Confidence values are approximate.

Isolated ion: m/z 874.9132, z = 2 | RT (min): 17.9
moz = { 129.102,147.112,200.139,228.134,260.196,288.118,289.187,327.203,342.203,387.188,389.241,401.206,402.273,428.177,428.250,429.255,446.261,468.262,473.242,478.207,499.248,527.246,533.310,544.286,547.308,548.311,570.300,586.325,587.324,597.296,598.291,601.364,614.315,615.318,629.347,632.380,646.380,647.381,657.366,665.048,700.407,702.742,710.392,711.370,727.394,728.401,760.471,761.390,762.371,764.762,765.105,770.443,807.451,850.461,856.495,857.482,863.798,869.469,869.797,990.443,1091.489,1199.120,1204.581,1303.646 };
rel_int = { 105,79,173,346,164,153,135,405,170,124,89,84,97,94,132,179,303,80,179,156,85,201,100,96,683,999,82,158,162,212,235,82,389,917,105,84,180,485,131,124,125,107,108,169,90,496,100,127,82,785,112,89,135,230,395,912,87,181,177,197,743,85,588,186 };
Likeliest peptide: ASEGTVITNNNAVACER
Confidence in the match: 0.90
Mods: none
Error: -2.3 ppm
Share of listed intensity explained: 15%
Bonds covered: 6 of 16
Protein match: RNA methyltransferase, TrmA family (Amuc_0850, B2UQE8)
Residues: 208-224
Species: Akkermansia muciniphila
Peak assignments:
- y4, 478.207
- y9, 990.443
- y10, 1091.489
- y11, 1204.581
- y12, 1303.646
- b3, 288.118
- b5-H2O, 428.177
- b6-H2O, 527.246

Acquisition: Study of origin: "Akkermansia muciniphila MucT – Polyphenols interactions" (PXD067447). Sample species: Akkermansia muciniphila ATCC BAA-835. Experimental condition: strain: MucT (ATCC BAA-835); material: cells; medium: basal medium; treatment: vehicle control; time: 21 h. The digestion used trypsin. Instrument: Orbitrap Exploris 480; fragmentation: HCD.